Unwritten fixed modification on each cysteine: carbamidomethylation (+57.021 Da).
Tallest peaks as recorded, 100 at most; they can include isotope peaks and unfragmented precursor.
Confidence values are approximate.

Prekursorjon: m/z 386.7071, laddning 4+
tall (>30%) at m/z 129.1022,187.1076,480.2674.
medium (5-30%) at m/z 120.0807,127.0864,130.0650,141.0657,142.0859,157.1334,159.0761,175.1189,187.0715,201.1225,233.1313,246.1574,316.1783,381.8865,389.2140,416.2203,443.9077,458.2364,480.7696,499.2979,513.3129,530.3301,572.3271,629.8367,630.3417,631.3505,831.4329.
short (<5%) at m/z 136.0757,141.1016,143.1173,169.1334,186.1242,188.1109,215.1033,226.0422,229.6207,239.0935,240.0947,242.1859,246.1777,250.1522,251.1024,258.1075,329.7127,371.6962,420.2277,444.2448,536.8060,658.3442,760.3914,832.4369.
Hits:
- DVADAIKAEGGKVDR (prob. 0.99)
Modified residues: none; Calculated mass: 1542.8002 Da; Precursor mass error: -0.6 ppm; Protein match: Large ribosomal subunit protein bL9 (rplI, B8GVN4); Location: 97-111; Taxon: Caulobacter vibrioides; Neutral mass: 1542.799 Da; Order not fixed by the main ion series: D1-V2, G10-K12, V13-D14
Matched peaks: 175.1189 [y(1)] | 389.2140 [y(3)] | 631.3505 [y(6)] | 316.1783 [y(6)++] | 760.3914 [y(7)] | 831.4329 [y(8)] | 416.2203 [y(8)++] | 480.2674 [y(9)++] | 536.8060 [y(10)++] | 572.3271 [y(11)++] | 381.8865 [y(11)+++] | 629.8367 [y(12)++] | 420.2277 [y(12)+++] | 443.9077 [y(13)+++] | 215.1033 [b(2)] | 499.2979 [y(4)-H2O] | 250.1522 [y(4)-H2O++] | 371.6962 [y(7)-H2O++] | 187.1076 [a(2)] | 159.0761 [internal AD-CO] | 186.1242 [internal GK] | 187.0715 [internal AD] | 242.1859 [internal IK] | 258.1075 [internal ADA] | 188.1109 [a(2) isotope] | 444.2448 [y(13)+++ isotope] | 480.7696 [y(9)++ isotope] | 630.3417 [y(12)++ isotope] | 832.4369 [y(8) isotope]

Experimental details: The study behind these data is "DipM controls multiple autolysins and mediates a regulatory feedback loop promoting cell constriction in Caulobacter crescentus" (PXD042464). The origin of the sample is Caulobacter vibrioides. Experimental condition: strain: NA1000 derivative; material: cells; extract: anti-FLAG co-immunoprecipitation after formaldehyde crosslinking. Protease: trypsin. Spectra were acquired by HCD fragmentation; the instrument was Q Exactive Plus.